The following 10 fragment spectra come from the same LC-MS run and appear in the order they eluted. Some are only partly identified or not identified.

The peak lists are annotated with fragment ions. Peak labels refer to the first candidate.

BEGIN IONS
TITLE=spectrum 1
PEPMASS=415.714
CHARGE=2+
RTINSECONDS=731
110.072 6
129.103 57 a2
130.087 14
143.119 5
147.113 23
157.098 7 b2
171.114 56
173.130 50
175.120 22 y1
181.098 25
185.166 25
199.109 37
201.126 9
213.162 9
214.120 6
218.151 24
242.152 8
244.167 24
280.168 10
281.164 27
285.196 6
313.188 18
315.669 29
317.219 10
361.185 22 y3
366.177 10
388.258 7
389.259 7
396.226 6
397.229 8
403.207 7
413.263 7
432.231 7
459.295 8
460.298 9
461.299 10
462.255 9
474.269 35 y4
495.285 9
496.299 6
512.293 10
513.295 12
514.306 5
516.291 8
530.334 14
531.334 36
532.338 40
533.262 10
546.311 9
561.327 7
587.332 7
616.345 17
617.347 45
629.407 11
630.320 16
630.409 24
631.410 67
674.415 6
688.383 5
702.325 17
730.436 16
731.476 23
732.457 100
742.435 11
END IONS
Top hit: GVS(-18.01)MIADR [tentative, 40%]; else another sequence or form [tentative, 60%]

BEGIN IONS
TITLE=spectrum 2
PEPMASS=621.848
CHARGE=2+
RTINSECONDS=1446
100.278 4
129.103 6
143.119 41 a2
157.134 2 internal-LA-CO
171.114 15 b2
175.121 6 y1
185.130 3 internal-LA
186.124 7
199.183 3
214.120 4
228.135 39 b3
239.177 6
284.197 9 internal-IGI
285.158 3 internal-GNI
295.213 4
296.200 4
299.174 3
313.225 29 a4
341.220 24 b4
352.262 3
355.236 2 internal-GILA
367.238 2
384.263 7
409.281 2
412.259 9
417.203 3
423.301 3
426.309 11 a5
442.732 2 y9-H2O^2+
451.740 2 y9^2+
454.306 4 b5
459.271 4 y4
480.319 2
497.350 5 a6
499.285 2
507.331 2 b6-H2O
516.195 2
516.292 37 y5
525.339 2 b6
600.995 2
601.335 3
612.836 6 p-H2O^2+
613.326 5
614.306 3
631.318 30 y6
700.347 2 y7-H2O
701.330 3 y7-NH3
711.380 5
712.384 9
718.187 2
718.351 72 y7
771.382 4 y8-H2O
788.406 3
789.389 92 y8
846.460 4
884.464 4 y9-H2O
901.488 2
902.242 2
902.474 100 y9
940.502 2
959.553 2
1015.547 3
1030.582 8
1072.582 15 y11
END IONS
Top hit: GIGILASN(+0.98)GGNIR [firm, 99%]
Bond coverage: 9 of 12

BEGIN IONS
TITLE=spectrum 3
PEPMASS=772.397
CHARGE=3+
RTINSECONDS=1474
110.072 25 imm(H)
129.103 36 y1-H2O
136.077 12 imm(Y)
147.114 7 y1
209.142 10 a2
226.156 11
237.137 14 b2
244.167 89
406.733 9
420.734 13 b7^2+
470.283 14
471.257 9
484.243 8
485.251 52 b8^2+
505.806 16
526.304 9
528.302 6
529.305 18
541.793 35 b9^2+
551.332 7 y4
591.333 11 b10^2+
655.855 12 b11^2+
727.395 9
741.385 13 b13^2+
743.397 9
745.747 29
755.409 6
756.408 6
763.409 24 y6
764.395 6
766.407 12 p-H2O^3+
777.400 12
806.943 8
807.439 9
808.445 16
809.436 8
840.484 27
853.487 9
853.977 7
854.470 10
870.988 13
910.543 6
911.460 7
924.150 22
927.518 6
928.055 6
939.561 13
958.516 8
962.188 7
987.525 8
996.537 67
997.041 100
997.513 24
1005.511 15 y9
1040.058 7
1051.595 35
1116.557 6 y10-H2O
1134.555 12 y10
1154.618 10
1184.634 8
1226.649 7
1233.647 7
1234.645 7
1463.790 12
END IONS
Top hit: HVLH(+15.99)TVHELVEGNAPDYQIK [speculative, 20%]; else HVLHTVH(+15.99)ELVEGNAPDYQIK [speculative, 20%]; else another sequence or form [tentative, 60%]
Positional isomers that this scan does not fully resolve.

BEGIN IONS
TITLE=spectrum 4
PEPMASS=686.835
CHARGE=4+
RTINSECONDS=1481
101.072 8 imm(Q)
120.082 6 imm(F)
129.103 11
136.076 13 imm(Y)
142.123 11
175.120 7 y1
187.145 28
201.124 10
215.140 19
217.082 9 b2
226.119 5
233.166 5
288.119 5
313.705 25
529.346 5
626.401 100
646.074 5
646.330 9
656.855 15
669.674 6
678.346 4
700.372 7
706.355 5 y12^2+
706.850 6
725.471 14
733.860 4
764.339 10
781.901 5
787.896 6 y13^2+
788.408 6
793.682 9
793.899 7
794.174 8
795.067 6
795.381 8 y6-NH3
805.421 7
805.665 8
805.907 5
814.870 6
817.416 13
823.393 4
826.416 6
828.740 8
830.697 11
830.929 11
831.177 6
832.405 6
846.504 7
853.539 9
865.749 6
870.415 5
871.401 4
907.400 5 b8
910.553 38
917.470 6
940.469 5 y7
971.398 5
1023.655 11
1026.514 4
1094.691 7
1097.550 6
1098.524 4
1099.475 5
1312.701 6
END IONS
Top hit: ESHPDVQNVYYGTANKQMFVYPR as its M+1 isotope [tentative, 50%]; else another sequence or form [tentative, 50%]

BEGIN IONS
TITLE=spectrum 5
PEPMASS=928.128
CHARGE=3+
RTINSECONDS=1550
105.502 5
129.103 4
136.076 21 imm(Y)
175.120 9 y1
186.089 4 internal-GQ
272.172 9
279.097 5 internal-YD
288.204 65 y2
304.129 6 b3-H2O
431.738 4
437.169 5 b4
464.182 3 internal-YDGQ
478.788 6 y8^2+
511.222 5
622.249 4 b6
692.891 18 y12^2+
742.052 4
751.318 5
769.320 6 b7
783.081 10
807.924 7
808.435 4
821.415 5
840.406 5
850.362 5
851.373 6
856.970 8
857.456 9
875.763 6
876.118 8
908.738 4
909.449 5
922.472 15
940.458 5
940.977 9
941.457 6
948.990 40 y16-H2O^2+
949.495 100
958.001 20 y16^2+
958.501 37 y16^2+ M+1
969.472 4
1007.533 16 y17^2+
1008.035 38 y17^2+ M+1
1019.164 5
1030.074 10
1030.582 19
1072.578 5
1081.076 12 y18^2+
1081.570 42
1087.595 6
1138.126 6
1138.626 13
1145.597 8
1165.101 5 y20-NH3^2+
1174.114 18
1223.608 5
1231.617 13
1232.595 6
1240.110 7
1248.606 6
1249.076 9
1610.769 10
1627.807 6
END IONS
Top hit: GTYDGQFVW(+15.99)VNDKANDRIGQVDLR [tentative, 40%]; else another sequence or form [tentative, 60%]

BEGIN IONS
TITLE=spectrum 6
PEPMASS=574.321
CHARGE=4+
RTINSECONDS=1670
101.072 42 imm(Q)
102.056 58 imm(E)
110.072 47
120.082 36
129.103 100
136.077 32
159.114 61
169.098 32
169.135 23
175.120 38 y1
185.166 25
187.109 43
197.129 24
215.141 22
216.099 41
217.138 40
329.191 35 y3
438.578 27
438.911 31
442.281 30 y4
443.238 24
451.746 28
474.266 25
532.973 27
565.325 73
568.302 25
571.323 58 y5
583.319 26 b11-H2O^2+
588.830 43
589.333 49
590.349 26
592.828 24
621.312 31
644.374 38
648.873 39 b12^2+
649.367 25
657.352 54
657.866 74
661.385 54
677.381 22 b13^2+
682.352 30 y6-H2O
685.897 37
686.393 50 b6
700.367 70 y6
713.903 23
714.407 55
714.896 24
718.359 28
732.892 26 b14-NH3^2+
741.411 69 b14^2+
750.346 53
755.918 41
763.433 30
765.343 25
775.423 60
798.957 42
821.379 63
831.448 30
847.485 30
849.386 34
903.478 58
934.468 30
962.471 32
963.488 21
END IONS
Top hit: RLDSLTKPQGSLGQLEEIAT(-18.01)R [speculative, 35%]; else another sequence or form [fair, 65%]

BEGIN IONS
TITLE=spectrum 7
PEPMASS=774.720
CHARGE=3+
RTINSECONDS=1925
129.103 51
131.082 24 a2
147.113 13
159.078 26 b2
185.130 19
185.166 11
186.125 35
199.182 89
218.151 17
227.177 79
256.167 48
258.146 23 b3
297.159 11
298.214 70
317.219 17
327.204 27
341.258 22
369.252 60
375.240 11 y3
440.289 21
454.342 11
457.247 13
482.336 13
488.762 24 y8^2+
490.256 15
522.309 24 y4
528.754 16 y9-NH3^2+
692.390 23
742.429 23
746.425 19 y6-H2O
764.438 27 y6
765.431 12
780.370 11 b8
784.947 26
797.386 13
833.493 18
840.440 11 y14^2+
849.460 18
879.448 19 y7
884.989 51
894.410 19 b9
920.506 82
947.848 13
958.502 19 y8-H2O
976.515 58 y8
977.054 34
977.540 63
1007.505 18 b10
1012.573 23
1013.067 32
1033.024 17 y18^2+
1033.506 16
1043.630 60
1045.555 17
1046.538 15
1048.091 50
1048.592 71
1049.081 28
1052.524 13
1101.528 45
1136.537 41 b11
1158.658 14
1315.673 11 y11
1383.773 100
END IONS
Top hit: SAVANAEHNLELN(-17.03)PDELFVTR [fair, 75%]; else another sequence or form [speculative, 25%]

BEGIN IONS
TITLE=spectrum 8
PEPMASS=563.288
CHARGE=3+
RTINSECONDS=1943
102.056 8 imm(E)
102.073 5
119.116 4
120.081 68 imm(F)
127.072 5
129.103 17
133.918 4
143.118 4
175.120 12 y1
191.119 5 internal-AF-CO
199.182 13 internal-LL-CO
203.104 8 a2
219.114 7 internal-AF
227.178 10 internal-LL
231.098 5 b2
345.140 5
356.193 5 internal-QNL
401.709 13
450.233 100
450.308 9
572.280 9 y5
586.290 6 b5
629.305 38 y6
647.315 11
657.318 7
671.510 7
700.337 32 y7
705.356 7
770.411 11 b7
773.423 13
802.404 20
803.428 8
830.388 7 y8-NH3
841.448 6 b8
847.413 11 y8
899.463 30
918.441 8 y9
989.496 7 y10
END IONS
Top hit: TEQNLLAAFAGES(-18.01)QAR [tentative, 45%]; else TEQNLLAAFAGE(-18.01)SQAR [tentative, 40%]; else another sequence or form [speculative, 15%]
Positional isomers that this scan does not fully resolve.

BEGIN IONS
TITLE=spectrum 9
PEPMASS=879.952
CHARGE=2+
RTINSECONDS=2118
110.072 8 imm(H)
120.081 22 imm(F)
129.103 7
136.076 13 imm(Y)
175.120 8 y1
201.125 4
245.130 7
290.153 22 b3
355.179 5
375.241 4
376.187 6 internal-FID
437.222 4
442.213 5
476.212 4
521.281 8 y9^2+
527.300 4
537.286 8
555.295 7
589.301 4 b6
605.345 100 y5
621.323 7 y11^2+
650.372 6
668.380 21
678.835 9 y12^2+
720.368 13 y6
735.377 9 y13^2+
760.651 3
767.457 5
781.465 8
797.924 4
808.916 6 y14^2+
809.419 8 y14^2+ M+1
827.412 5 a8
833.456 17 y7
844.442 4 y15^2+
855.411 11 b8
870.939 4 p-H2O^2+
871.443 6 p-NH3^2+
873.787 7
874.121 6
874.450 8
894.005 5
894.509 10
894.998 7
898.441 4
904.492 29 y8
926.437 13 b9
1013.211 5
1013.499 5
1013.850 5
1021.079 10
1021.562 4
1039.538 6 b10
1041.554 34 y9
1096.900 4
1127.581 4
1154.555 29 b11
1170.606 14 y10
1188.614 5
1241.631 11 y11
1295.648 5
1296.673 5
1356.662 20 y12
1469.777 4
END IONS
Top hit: AAFIDAEHALDPVYAR [firm, 99%]
Bond coverage: 12 of 15

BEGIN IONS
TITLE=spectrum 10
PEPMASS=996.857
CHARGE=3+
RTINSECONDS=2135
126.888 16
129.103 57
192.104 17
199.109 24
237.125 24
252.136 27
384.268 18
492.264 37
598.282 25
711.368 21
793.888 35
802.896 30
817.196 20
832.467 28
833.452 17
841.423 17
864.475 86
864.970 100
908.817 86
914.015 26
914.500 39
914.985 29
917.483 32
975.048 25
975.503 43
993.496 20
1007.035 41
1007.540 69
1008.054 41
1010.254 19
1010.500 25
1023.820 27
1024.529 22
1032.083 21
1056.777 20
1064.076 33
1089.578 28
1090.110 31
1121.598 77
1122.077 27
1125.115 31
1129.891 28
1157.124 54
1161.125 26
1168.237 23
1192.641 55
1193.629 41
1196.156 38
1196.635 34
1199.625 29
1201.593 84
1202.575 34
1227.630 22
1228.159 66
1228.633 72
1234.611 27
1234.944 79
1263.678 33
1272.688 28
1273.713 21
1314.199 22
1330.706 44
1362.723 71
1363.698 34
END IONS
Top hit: unknown

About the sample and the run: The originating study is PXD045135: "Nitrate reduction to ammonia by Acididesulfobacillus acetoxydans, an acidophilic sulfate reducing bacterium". Organism: Acididesulfobacillus acetoxydans. Sample details: strain: DSM 29876; material: cells; medium: anoxic basal medium with glycerol and yeast extract; time: mid-exponential phase; treatment: nitrate as electron acceptor (20 mM nitrate). Proteolysis was carried out with trypsin. Fragment spectra were generated by HCD and measured on Orbitrap Exploris 480.